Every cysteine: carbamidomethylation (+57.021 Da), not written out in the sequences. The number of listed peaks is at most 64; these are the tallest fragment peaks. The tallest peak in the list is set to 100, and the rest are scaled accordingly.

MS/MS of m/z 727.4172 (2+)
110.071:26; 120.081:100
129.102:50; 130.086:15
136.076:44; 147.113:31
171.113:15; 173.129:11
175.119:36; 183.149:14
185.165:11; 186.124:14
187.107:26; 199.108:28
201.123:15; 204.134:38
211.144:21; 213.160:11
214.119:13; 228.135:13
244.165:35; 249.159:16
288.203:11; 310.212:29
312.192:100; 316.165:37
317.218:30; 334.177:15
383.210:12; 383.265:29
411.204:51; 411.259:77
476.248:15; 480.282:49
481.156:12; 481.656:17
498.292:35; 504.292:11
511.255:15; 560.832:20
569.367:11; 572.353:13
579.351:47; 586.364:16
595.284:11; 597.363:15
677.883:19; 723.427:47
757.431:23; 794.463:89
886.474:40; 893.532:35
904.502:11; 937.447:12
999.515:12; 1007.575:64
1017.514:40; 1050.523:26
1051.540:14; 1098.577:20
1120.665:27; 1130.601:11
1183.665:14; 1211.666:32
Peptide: VSFLNVAHNAILR
Estimated confidence: near certain, 99%
Mods: none
Molecular formula: C66H108N20O17
Calculated monoisotopic mass: 1452.8201 Da
Mass error: -0.2 ppm
Bonds covered: 10 of 12
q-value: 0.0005
Protein match: Retinal-specific phospholipid-transporting ATPase ABCA4 (ABCA4, F1MWM0)
Species: Bos taurus
Neutral mass: 1452.820 Da
Peptide ends: one end was not made by the enzyme
Residues whose order the peaks leave open: N9-I11
Annotation:
110.071 immonium H
120.081 immonium F
175.119 y_1
187.107 b_2
288.203 y_2
316.165 b_3-H2O
334.177 b_3
504.292 y_9^2
560.832 y_10^2
586.364 y_5
677.883 y_12^2
723.427 y_6
794.463 y_7
893.532 y_8
1007.575 y_9
1120.665 y_10

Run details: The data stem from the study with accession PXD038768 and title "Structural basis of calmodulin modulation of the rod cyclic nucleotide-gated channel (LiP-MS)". The analysed material came from Bos taurus. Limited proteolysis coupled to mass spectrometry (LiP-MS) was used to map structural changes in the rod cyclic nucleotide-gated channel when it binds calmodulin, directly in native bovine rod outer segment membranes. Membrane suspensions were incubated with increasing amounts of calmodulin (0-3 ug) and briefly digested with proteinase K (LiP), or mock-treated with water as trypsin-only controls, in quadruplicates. The sample: material: rod outer segment membranes. enzyme=trypsin. MS/MS on Orbitrap Exploris 480, fragmentation by HCD.